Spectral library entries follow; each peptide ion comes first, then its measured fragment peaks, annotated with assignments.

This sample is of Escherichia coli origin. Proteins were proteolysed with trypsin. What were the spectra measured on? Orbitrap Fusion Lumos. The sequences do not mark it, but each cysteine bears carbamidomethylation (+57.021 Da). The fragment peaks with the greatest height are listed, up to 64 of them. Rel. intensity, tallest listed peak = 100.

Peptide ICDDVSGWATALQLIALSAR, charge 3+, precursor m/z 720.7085
(159.09 50%) [immonium W]
(166.12 21%)
(175.12 20%) [y1]
(178.29 90%)
(187.09 68%)
(217.13 23%)
(230.09 39%)
(246.16 46%) [y2]
(288.20 18%)
(297.16 19%)
(333.19 21%) [y3]
(343.18 19%)
(391.09 15%) [int. CDD]
(446.27 34%) [y4]
(517.31 69%) [y5]
(531.29 32%)
(544.23 20%)
(550.34 26%)
(579.75 21%)
(630.36 79%)
(630.39 100%) [y6]
(729.42 22%)
(743.48 65%) [y7]
(871.54 76%) [y8]
(887.49 76%)
(984.62 38%) [y9]
(1055.66 21%) [y10]
(1057.60 41%)
(1098.67 47%)
(1156.70 20%) [y11]
Match confidence: 0.99

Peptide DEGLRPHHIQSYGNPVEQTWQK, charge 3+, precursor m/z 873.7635
(159.09 20%) [immonium W]
(178.29 79%)
(223.16 11%)
(257.16 20%) [y2-H2O]
(258.14 20%) [y2-NH3]
(275.17 11%) [y2]
(326.17 11%) [int. PVE]
(457.73 56%)
(461.25 17%) [y3]
(471.73 66%) [b8^2]
(514.78 19%)
(528.27 18%) [b9^2]
(562.30 12%) [y4]
(571.28 23%) [b5]
(592.30 33%) [b10^2]
(626.81 22%) [b11-H2O^2]
(636.32 12%)
(690.36 11%) [y5]
(708.85 10%)
(745.86 14%) [b13^2]
(802.88 70%) [b14^2]
(803.41 7%)
(805.39 100%) [b7]
(819.40 21%) [y6]
(851.41 17%) [b15^2]
(868.75 16%)
(901.95 12%)
(942.45 36%) [b8]
(965.46 18%) [b17^2]
(1015.52 41%) [y8]
(1027.54 11%) [a9]
(1029.99 12%)
(1055.54 20%) [b9]
(1071.51 19%)
(1183.60 16%) [b10]
(1186.58 20%) [y10]
(1436.68 11%) [y12]
(1604.76 15%) [b14]
Match confidence: 0.99